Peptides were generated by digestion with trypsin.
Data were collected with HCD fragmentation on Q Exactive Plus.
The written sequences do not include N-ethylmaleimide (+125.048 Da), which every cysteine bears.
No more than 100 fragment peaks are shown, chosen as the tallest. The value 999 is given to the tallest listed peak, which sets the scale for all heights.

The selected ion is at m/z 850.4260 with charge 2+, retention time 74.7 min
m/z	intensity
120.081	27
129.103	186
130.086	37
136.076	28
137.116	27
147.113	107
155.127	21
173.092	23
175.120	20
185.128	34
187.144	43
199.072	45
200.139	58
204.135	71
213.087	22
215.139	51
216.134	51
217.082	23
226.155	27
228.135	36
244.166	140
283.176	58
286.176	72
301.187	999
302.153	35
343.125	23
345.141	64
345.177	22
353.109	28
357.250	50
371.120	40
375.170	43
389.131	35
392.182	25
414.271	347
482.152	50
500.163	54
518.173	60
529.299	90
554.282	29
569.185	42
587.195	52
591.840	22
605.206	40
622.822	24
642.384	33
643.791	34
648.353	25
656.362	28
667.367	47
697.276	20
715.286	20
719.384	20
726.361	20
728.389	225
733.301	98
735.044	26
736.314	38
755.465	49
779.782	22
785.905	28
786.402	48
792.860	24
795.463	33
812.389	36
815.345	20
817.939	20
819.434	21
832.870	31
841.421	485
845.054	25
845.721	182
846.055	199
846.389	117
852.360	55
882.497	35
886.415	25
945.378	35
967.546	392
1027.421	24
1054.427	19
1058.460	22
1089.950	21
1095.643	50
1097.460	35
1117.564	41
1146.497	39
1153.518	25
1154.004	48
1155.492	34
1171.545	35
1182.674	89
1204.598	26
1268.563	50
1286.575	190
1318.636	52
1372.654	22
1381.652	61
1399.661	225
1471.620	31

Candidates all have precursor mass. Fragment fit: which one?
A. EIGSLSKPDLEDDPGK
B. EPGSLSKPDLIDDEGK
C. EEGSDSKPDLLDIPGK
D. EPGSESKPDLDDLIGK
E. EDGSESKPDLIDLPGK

The answer is EDGSESKPDLIDLPGK, option E. Matching b and y ions: 5 for A, 3 for B, 21 for C, 4 for D and 24 for E.

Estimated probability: 99%
Peak identities: 147.113 = y1 | 204.135 = y2 | 301.187 = y3 | 414.271 = y4 | 529.299 = y5 | 642.384 = y6 | 755.465 = y7 | 967.546 = y9 | 1095.643 = y10 | 1182.674 = y11 | 591.840 = y11++ | 656.362 = y12++ | 728.389 = y14++ | 785.905 = y15++ | 389.131 = b4 | 518.173 = b5 | 605.206 = b6 | 733.301 = b7 | 945.378 = b9 | 1058.460 = b10 | 1171.545 = b11 | 1286.575 = b12 | 643.791 = b12++ | 1399.661 = b13 | 129.103 = y1-H2O | 130.086 = y1-NH3 | 283.176 = y3-H2O | 719.384 = y14-H2O++ | 371.120 = b4-H2O | 500.163 = b5-H2O | 587.195 = b6-H2O | 715.286 = b7-H2O | 1268.563 = b12-H2O | 1381.652 = b13-H2O | 217.082 = a2 | 841.421 = parent-H2O++ | 213.087 = internal PD | 216.134 = internal SK | 226.155 = internal KP | 345.177 = internal ESK | 554.282 = internal PDLID | 667.367 = internal PDLIDL | 786.402 = y15++ 13C